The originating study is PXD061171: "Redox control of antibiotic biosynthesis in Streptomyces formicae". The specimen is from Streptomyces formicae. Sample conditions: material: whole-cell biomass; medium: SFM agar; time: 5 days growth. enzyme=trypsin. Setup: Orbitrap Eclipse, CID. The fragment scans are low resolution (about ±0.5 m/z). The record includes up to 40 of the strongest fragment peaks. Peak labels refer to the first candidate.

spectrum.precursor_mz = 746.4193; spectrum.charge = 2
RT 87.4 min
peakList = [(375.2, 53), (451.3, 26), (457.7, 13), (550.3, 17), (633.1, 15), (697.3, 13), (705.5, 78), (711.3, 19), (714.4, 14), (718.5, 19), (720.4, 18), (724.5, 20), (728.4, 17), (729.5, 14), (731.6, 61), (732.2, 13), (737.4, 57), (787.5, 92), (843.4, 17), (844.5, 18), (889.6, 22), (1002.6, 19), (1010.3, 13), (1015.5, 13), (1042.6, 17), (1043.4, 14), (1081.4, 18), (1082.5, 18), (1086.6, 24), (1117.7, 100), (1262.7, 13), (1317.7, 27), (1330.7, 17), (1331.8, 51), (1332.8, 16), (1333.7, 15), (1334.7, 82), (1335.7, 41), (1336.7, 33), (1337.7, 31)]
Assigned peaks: y3 at 375.2; y7 at 787.5; y9 at 1015.5; y10 at 1086.6; b4 at 705.5; b6 at 889.6; b7 at 1002.6; b8 at 1117.7; b10 at 1317.7; prec-H2O(2+) at 737.4
Peptide: (tmtpro)-TALDALLDAER
Certainty: 0.99
Runners-up: -
PTMs: a TMTpro tag on the N-terminus
Elemental formula: C58[13C]7H111N15[15N]2O22
Theoretical neutral mass: 1490.8265 Da
Intensity explained: 41%
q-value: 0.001
Taxon: Streptomyces formicae
Measured neutral mass: 1490.824 Da